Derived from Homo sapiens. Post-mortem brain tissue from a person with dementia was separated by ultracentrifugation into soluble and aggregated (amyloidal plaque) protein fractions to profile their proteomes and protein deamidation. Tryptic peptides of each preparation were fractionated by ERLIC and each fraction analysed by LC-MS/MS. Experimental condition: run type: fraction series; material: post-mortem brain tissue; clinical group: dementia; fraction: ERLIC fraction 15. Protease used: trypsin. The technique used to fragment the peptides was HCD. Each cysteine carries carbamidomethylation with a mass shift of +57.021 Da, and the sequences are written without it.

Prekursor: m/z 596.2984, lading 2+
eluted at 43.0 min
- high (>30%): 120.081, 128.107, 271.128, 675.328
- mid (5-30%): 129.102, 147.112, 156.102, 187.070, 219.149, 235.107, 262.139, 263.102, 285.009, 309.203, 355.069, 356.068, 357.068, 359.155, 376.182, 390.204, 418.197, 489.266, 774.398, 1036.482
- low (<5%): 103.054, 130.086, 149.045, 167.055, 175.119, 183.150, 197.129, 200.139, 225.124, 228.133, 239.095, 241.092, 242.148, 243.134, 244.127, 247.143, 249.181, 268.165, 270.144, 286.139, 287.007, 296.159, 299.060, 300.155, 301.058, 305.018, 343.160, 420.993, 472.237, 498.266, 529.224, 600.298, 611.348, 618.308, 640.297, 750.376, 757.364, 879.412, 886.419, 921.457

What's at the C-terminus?
It is lysine (K).

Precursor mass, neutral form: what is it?
1190.582 Da, where the mass equals 2 times (m/z − 1.00728).

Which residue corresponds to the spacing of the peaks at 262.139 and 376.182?
The separation is 114.043, consistent with asparagine (N) at residue mass 114.043.

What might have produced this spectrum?
(+42.01)-IDFVGELNDK
Match confidence: confident, 99%

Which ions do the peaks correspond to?
147.112 = y1+, 262.139 = y2+, 376.182 = y3+, 489.266 = y4+, 618.308 = y5+, 675.328 = y6+, 774.398 = y7+, 921.457 = y8+, 156.102 = b1+, 271.128 = b2+, 418.197 = b3+, 129.102 = y1-H2O+, 130.086 = y1-NH3+, 244.127 = y2-H2O+, 359.155 = y3-NH3+, 472.237 = y4-NH3+, 600.298 = y5-H2O+, 757.364 = y7-NH3+, 128.107 = a1+, 243.134 = a2+, 390.204 = a3+, 187.070 = int(GE), 200.139 = int(LN-CO), 219.149 = int(FV-CO), 228.133 = int(LN), 235.107 = int(DF-CO), 247.143 = int(FV), 263.102 = int(DF), 286.139 = int(VGE), 300.155 = int(GEL), 343.160 = int(LND), 120.081 = F immonium

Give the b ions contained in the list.
b1, b2 and b3.

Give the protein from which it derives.
Puromycin-sensitive aminopeptidase-like protein (NPEPPSL1, A6NEC2), residues 146 to 155; it is shared, with other genes numbering 1.

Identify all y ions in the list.
y1, y2, y3, y4, y5, y6, y7 and y8.

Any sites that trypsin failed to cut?
No site was missed.